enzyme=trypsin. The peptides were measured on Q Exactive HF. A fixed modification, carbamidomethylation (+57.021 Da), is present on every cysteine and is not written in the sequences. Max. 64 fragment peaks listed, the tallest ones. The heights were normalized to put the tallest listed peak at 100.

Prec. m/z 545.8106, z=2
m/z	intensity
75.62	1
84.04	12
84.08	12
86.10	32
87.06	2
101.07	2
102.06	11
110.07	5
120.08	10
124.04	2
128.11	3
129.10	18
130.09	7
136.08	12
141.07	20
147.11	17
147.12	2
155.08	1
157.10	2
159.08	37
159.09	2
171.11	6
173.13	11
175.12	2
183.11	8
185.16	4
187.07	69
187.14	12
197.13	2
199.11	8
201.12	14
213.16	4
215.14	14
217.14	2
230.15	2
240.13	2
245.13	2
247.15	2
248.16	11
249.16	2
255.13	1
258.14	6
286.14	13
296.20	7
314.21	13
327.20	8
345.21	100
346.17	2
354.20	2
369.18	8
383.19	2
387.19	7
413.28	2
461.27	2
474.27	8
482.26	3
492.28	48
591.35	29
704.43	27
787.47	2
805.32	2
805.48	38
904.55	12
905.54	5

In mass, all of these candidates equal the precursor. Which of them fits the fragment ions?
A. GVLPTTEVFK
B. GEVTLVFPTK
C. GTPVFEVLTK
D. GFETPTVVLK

Answer: B

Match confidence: firm, 99%
Assignments:
84.04  Imm-E-H2O
84.08  Imm-K-NH3
86.10  Imm-L/I
102.06  Imm-E
120.08  Imm-F
129.10  y1-H2O
130.09  y1-NH3
147.11  y1
159.08  a2
171.11  internal PT-CO
173.13  internal VT-CO
183.11  internal VT-H2O
185.16  internal LV-CO
187.07  b2
187.14  internal TL-CO
197.13  internal TL-H2O
199.11  internal PT
201.12  internal VT
213.16  internal LV
215.14  internal TL
217.14  internal FP-CO
230.15  y2-H2O
245.13  internal FP
247.15  internal VF
248.16  y2
258.14  a3
286.14  b3
296.20  internal VTL-H2O
314.21  internal VTL
327.20  y3-H2O
345.21  y3
346.17  internal FPT
369.18  b4-H2O
387.19  b4
413.28  internal VTLV
461.27  internal TLVF
474.27  y4-H2O
482.26  b5-H2O
492.28  y4
591.35  y5
704.43  y6
787.47  y7-H2O
805.48  y7
904.55  y8